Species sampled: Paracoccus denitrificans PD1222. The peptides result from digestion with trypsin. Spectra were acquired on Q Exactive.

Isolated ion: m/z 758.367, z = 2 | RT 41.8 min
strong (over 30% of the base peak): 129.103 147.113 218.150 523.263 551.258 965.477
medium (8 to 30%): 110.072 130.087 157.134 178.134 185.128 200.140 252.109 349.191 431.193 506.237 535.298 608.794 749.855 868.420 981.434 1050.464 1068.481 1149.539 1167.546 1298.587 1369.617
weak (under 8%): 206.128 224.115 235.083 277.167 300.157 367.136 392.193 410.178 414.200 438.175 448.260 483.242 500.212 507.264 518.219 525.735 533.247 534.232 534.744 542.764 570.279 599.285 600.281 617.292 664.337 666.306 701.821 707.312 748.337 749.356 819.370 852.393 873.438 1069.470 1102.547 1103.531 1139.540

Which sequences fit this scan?
1. LADNHPGFESVMAK [99%]

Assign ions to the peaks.
147.113 y1
218.150 y2
349.191 y3
448.260 y4
535.298 y5
664.337 y6
868.420 y8
965.477 y9
483.242 y9^2
1102.547 y10
608.794 y11^2
666.306 y12^2
701.821 y13^2
185.128 b2
300.157 b3
414.200 b4
551.258 b5
852.393 b8
981.434 b9
1068.481 b10
534.744 b10^2
1167.546 b11
1298.587 b12
1369.617 b13
129.103 y1-H2O
130.087 y1-NH3
200.140 y2-H2O
542.764 y10-H2O^2
600.281 y11-NH3^2
533.247 b5-H2O
534.232 b5-NH3
1050.464 b10-H2O
525.735 b10-H2O^2
1149.539 b11-H2O
157.134 a2
523.263 a5
749.356 p-H2O^2
749.855 p-NH3^2
224.115 internal NH-CO
252.109 internal NH
367.136 internal DNH
431.193 internal PGFE
438.175 internal ADNH
617.292 internal PGFESV
110.072 imm H

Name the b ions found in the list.
b2, b3, b4, b5, b8, b9, b10, b11, b12 and b13.

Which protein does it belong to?
Periplasmic binding protein (Pden_2980, A1B6B9), residues 89 to 102.